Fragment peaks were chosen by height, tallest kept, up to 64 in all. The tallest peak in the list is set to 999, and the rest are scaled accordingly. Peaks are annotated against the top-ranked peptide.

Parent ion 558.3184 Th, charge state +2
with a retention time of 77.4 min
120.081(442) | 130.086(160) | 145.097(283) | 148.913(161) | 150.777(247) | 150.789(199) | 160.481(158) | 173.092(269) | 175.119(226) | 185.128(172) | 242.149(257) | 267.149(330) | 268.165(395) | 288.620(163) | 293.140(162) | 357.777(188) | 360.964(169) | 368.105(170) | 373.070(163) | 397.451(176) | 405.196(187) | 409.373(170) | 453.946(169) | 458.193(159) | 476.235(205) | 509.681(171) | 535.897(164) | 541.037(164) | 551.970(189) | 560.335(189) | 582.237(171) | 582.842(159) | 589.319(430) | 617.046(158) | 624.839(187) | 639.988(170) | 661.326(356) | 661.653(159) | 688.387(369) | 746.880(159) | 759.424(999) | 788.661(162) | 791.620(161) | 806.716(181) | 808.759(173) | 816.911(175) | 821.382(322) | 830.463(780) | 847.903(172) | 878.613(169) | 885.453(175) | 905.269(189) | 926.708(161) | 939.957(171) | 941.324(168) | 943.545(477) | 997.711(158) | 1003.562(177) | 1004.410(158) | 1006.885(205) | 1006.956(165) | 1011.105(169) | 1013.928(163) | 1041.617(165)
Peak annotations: y3 (405.196); y4 (476.235); y5 (589.319); y6 (688.387); y7 (759.424); y8 (830.463); y9 (943.545); b2 (173.092); y1-17 (130.086); b3-18 (268.165); a2 (145.097); int. AAV (242.149)
Leading candidate: ATLAAVLAEEK
Posterior probability: 0.99
Theoretical neutral mass: 1114.6234 Da
Precursor error: -1.0 ppm
Share of listed intensity explained: 33%
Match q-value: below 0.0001
From protein: WW domain-containing protein (CHLRE_06g278234v5, A0A2K3DP80)
Residues: 690-700
Organism: Chlamydomonas reinhardtii
Precursor neutral mass: 1114.622 Da
Residues the ladder does not order: A1-T2, E9-K11

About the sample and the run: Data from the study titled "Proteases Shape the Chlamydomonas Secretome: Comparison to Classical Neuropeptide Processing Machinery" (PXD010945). This sample is of Chlamydomonas reinhardtii origin. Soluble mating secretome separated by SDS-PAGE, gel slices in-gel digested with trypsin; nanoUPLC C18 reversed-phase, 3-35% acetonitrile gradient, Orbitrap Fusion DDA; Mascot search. Sample conditions: material: soluble secretome of mating gametes; extract: SDS-PAGE gel slice, tryptic digest. Digestion of the proteins employed trypsin. Run on Orbitrap Fusion.